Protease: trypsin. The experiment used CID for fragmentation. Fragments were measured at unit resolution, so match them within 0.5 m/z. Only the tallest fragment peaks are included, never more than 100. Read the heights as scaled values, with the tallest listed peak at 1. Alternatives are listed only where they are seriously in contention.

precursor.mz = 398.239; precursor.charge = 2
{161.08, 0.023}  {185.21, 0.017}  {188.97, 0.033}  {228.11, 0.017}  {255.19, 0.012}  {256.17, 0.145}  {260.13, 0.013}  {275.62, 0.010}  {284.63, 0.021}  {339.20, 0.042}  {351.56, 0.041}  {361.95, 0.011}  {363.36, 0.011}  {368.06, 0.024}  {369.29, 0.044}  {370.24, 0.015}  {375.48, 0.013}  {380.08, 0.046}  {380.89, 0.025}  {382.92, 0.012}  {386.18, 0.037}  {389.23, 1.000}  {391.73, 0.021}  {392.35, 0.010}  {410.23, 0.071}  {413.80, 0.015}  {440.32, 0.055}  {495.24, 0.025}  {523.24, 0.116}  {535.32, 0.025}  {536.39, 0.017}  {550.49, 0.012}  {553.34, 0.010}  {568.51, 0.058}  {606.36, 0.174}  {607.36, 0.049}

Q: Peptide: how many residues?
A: It contains 7 residues.

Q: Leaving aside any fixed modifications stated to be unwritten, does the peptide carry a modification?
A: Yes, modified as follows: a heavy SILAC label on R7.

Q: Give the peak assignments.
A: 256.17 is y2; 339.20 is b3-17; 369.29 is y3; 370.24 is y3 isotope; 389.23 is p-18^2+; 410.23 is b4-17; 440.32 is y4; 523.24 is b5-17; 568.51 is y5

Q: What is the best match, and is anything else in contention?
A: QVQAIAR[+10.0083] (confidence 0.99)